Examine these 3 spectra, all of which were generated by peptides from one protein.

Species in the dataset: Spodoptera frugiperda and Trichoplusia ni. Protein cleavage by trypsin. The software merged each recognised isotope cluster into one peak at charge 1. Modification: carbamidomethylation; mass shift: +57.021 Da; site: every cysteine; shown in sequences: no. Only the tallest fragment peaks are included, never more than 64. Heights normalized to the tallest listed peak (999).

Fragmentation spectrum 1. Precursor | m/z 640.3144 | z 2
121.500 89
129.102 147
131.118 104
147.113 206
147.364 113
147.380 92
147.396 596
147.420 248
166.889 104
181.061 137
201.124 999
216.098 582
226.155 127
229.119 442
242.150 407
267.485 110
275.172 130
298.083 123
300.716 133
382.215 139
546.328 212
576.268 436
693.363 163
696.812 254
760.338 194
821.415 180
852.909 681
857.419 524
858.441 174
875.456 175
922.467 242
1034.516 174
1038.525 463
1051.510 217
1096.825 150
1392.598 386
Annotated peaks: 147.113: y1 +K | 275.172: y2 +Q | 546.328: y5 +SAL | 693.363: y6 +M(ox) | 821.415: y7 +Q | 922.467: y8 +T | 1051.510: y9 +E | 229.119: b2 +DI | 129.102: y1-H2O | 201.124: a2
Best match: DIETQM(ox)SALQK - 0.99

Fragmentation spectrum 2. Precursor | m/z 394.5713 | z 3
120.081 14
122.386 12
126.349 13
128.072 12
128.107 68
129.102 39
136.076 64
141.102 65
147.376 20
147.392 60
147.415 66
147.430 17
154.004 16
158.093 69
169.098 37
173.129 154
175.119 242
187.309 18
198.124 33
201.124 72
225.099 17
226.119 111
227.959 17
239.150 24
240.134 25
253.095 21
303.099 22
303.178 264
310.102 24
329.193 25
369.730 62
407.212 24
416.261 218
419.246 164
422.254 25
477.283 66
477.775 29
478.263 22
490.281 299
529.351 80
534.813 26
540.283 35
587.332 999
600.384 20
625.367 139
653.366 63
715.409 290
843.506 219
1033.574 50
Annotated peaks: 175.119: y1 +R | 303.178: y3 +GA | 416.261: y4 +L | 529.351: y5 +I | 715.409: y7 +GE | 843.506: y8 +K | 422.254: y8²⁺ | 534.813: y10²⁺ +PQ | 653.366: b6 | 158.093: y1-NH3 | 477.283: y9-H2O²⁺ | 477.775: y9-NH3²⁺ | 625.367: a6
Best match: LPQKGEILGAR - 0.99

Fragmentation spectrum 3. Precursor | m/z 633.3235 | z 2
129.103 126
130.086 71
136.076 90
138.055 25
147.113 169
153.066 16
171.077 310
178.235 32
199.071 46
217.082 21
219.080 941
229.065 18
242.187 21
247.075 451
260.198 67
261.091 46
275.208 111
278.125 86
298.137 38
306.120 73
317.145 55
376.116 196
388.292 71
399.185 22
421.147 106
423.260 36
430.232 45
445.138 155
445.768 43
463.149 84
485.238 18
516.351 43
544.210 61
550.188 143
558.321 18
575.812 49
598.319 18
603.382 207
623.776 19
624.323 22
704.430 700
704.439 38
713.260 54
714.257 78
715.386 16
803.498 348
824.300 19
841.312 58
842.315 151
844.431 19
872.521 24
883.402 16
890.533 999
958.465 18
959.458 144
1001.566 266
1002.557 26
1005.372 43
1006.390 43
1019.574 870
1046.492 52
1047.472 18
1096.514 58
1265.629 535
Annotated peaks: 147.113: y1 +K | 275.208: y2 +K | 388.292: y3 +L | 516.351: y4 +Q | 603.382: y5 +S | 704.430: y6 +T | 803.498: y7 +V | 890.533: y8 +S | 445.768: y8²⁺ | 1019.574: y9 +E | 575.812: y10²⁺ +M | 247.075: b2 +DM | 376.116: b3 +E | 463.149: b4 +S | 129.103: y1-H2O | 130.086: y1-NH3 | 872.521: y8-H2O | 1001.566: y9-H2O | 1002.557: y9-NH3 | 229.065: b2-H2O | 445.138: b4-H2O | 544.210: b5-H2O | 219.080: a2 | 624.323: parent-H2O²⁺ | 199.071: internal-ES-H2O | 217.082: internal-ES | 242.187: internal-LK | 261.091: internal-ME | 317.145: internal-TSQ | 430.232: internal-TSQL
Best match: DMESVTSQLKK - 0.99

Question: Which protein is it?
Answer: Myosin heavy chain 95F isoform X1 (LOC113500466, A0A7E5W9C5, Trichoplusia ni).

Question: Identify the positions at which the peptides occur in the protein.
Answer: DMESVTSQLKK (849-859), DIETQMSALQK (903-913), LPQKGEILGAR (1140-1150).

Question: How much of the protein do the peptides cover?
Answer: Coverage 3% (33/1248 residues).